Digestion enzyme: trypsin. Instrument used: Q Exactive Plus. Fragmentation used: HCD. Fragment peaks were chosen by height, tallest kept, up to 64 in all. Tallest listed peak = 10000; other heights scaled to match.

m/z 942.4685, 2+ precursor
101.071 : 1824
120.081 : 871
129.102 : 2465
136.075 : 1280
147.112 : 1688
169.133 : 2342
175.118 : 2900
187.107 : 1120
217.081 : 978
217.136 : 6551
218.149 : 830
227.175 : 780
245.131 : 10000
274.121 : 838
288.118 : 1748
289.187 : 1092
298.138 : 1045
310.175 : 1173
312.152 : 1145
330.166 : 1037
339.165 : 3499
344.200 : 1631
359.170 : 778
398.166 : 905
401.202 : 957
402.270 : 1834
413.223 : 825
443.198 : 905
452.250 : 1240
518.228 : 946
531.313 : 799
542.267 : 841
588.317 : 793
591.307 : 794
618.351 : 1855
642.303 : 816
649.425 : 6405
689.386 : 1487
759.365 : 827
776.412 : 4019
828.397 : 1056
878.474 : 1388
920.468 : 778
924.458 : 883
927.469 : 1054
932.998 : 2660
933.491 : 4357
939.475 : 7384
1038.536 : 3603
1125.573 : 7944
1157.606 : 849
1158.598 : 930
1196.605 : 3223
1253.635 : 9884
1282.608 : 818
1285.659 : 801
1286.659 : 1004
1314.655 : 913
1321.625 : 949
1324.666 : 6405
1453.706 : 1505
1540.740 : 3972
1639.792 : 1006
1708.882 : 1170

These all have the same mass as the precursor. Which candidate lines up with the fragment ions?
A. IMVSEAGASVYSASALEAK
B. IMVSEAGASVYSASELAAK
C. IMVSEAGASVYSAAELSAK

B, sequence IMVSEAGASVYSASELAAK. Number of matched b and y ions: 18 for A, 20 for B and 17 for C.

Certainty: probable, 90%
What each peak is: y1 147.112, y2 218.149, y3 289.187, y4 402.270, y5 531.313, y6 618.351, y7 689.386, y8 776.412, y9 939.475, y10 1038.536, y11 1125.573, y12 1196.605, y13 1253.635, y14 1324.666, y15 1453.706, y16 1540.740, y17 1639.792, b2 245.131, b3 344.200, b8 759.365, y1-H2O 129.102, b4-H2O 413.223, b5-H2O 542.267, b9-H2O 828.397, b10-H2O 927.469, a2 217.136, int VS 187.107, int SE 217.081, int SEA 288.118, int SEL-H2O 312.152, int SEL 330.166, int ASEL 401.202, immonium Y 136.075